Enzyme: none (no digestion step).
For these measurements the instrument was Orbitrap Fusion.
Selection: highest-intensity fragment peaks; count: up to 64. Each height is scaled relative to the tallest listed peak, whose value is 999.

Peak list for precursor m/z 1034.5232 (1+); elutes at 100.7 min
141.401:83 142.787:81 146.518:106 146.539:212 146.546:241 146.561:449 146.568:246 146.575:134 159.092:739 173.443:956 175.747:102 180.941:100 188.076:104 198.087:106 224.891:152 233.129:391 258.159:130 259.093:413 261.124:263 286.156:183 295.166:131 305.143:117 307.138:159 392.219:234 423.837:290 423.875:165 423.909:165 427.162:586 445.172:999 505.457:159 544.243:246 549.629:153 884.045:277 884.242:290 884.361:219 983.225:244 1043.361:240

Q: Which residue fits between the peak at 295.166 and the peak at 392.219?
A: Taking the difference yields 97.053, in agreement with proline (P), residue mass 97.053.

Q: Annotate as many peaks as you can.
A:
| m/z | ion |
|---|---|
| 295.17 | y2 +YI |
| 392.22 | y3 +P |
| 259.09 | b2 +EE |
| 445.17 | b3 +W |
| 544.24 | b4 +V |
| 159.09 | immonium W |

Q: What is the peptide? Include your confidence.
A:
1. EEWVVPYI (prob. 0.98)